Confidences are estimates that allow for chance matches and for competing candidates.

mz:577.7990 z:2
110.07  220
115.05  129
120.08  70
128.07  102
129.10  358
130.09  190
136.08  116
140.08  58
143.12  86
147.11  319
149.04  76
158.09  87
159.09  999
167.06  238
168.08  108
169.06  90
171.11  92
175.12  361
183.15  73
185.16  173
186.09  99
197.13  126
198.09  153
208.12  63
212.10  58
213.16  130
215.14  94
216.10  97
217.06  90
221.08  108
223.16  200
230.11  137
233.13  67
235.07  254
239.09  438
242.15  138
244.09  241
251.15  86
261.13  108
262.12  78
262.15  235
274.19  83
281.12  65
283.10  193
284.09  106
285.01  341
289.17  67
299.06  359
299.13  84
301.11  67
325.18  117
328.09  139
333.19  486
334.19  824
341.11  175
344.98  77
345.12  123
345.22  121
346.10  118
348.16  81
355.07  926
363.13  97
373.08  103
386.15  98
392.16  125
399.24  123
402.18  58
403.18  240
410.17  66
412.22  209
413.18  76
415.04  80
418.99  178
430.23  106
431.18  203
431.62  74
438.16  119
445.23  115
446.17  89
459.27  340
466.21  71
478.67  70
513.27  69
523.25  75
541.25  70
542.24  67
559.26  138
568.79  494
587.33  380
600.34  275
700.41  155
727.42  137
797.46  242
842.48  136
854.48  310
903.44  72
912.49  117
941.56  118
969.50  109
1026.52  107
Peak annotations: 175.12 -> y1 +R, 274.19 -> y2 +V, 345.22 -> y3 +A, 459.27 -> y4 +N, 587.33 -> y5 +Q, 700.41 -> y6 +L, 797.46 -> y7 +P, 399.24 -> y7(2+), 854.48 -> y8 +G, 969.50 -> y9 +D, 1026.52 -> y10 +G, 186.09 -> b2 +QG, 301.11 -> b3 +D, 168.08 -> b2-H2O, 169.06 -> b2-NH3, 283.10 -> b3-H2O, 284.09 -> b3-NH3, 341.11 -> b4-NH3, 438.16 -> b5-NH3, 158.09 -> a2, 568.79 -> parent-H2O(2+)
Sequence: QGDGPLQNAVR
Probability: 99%
Theoretical neutral mass: 1153.5840 Da; Cleavages seen: 10 of 10; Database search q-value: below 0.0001; Neutral mass: 1153.583 Da; Stretches of unproven order: none

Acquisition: Digestion of the proteins employed trypsin. Mass spectrometer Q Exactive, fragmentation HCD.